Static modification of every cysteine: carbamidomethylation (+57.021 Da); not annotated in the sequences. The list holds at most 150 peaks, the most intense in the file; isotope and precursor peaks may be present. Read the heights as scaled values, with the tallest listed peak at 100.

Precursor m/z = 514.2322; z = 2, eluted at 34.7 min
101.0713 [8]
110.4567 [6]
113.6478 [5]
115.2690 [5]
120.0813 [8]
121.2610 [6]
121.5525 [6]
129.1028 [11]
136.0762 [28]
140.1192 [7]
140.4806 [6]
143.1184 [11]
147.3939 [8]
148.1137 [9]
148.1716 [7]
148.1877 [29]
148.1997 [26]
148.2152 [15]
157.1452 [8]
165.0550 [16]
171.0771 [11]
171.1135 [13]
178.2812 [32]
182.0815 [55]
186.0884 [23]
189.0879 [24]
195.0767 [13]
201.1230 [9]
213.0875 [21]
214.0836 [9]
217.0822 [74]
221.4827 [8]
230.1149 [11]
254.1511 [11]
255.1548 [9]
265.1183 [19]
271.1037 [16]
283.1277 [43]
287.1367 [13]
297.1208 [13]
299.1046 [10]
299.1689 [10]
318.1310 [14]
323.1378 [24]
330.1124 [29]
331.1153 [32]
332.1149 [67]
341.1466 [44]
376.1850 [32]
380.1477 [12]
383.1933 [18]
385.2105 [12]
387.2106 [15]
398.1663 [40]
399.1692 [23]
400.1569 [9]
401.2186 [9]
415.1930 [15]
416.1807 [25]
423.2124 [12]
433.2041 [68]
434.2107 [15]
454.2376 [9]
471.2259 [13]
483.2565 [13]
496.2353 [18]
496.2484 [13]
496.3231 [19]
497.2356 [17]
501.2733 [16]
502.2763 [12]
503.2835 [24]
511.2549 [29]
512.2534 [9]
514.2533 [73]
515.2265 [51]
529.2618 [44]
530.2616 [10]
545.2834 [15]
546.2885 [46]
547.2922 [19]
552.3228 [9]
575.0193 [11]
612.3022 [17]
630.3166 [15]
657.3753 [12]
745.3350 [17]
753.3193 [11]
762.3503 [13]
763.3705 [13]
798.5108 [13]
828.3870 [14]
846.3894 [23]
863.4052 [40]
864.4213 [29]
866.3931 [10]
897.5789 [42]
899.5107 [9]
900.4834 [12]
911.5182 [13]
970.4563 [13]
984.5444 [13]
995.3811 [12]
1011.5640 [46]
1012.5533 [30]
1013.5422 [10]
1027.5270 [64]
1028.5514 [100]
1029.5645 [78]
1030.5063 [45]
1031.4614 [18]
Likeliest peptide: ETQGITDTY (99%)
Modifications: none
Chemical formula: C43H66N10O19
Error: -0.7 ppm
Intensity explained: 33%
Backbone bonds with an ion: 6 of 8
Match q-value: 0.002
Source protein: Acetyl-coenzyme A transporter 1 (SLC33A1, O00400)
Residues: 290-298
Protein's organism: Homo sapiens
Stretches of unproven order: E1-Q3
Assignments:
imm Q: 101.07
imm Y: 136.08
y1: 182.08
b2-H2O: 213.09
y2-H2O: 265.12
y2: 283.13
int. TQG: 287.14
int. QGI: 299.17
int. TDT: 318.13
b3-H2O: 341.15
c3: 376.19
y3-H2O: 380.15
b4-H2O: 398.17
b4-H2O iso1: 399.17
b4: 416.18
c4: 433.20
c4 iso1: 434.21
b5-H2O: 511.25
b5-H2O iso1: 512.25
b5: 529.26
b5 iso1: 530.26
c5-H: 545.28
c5: 546.29
c5 iso1: 547.29
b6-H2O: 612.30
b6: 630.32
b7: 745.34
c7: 762.35
b8-H2O: 828.39
b8: 846.39
c8: 863.41

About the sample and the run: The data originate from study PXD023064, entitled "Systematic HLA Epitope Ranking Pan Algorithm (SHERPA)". This sample is of Homo sapiens origin. No protease was used to prepare these peptides. Run on Orbitrap Fusion Lumos, fragmented with EThcD.